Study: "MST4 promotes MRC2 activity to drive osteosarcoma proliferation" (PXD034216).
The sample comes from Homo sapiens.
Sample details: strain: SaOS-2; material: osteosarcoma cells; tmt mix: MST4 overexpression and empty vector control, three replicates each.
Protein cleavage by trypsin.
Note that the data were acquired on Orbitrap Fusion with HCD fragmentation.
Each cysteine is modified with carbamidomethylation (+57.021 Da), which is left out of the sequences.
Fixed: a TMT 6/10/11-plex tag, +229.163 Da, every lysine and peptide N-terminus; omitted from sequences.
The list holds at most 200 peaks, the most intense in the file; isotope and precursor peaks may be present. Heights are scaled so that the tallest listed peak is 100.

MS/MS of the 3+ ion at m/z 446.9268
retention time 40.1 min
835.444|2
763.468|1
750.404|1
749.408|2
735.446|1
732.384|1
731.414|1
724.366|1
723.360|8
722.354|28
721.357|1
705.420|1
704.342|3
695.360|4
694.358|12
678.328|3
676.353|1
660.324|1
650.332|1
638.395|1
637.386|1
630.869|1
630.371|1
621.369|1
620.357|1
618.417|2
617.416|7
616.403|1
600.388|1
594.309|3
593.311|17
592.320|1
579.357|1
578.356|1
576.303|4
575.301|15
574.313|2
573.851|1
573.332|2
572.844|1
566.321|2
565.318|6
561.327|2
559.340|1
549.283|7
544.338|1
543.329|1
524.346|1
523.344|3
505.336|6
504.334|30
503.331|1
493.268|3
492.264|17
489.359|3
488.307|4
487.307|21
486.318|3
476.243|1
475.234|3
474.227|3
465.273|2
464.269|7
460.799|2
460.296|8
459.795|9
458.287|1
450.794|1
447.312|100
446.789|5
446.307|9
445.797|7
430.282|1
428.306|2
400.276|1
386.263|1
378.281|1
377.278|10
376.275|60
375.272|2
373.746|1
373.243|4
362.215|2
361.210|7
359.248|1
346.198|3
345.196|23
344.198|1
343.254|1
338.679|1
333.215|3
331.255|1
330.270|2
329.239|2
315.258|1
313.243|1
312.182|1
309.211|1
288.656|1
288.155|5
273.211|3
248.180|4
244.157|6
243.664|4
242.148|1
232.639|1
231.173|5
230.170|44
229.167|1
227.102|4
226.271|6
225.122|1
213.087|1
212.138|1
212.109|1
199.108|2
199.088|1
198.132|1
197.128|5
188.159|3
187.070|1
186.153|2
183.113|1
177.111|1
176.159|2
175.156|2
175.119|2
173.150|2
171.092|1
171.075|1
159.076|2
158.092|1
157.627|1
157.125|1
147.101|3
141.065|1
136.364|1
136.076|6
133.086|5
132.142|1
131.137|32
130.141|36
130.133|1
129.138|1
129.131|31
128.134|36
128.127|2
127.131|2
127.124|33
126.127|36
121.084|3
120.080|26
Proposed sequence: DFTELQK (95%)
Mods: only the fixed ones | Formula: C55[13C]8H101N11[15N]2O18 | Calculated monoisotopic mass: 1337.7597 Da | Precursor error: -0.8 ppm | Intensity explained: 65% | Cleavages seen: 6 of 6 | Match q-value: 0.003 | Protein's organism: Homo sapiens | Residues the ladder does not order: none
Peak assignments:
- y1, 376.275
- whole tag, 230.170
- reporter ion, 130.141
- reporter ion, 126.127
- reporter ion, 128.134
- reporter ion, 127.124
- reporter ion, 131.137
- reporter ion, 129.131
- y2, 504.334
- b4, 722.354
- immonium F, 120.080
- b1, 345.196
- y2-NH3, 487.307
- b3, 593.311
- b2, 492.264
- b3-H2O, 575.301
- a4, 694.358
- y1 13C, 377.278
- b4 13C, 723.360
- y3, 617.416
- a2, 464.269
- y2-NH3 2+, 244.157
- y2 13C, 505.336
- a3, 565.318
- whole tag 13C, 231.173
- b3-H2O 13C, 576.303
- a4 13C, 695.360
- y2-NH3 13C, 488.307
- b2 13C, 493.268
- immonium F 13C, 121.084
- b1 13C, 346.198
- b4-H2O, 704.342
- reporter ion, 128.127
- y3 13C, 618.417
- b5, 835.444
- a3 13C, 566.321
- reporter ion, 127.131
- a2 13C, 465.273
- reporter ion 13C, 132.142
- y1 13C2, 378.281
- reporter ion, 129.138
- reporter ion, 130.133
- int(LQ), 242.148
- b4 13C2, 724.366
- y1-NH3, 359.248
- y3-NH3, 600.388
- y3 2+, 309.211